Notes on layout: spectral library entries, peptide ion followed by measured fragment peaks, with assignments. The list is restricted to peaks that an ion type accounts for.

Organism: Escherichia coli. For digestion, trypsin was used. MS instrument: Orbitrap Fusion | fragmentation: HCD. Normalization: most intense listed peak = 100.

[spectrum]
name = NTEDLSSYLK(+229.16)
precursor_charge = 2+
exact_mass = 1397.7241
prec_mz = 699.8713
# m/z,intensité,attribution
188.103,24.2,a2
198.087,15.6,b2-H2O
216.097,45.2,b2
245.076,12.4,int. ED
327.129,11.4,b3-H2O
328.113,20.8,b3-NH3
346.124,19.7,int. TED
376.281,100.0,y1
442.156,13.3,b4-H2O
443.140,21.5,b4-NH3
460.167,25.0,b4
489.365,76.8,y2
652.428,46.0,y3
739.460,63.5,y4
826.492,98.5,y5
939.576,25.5,y6
1054.602,26.9,y7
1183.643,16.3,y8
Confidence: 99%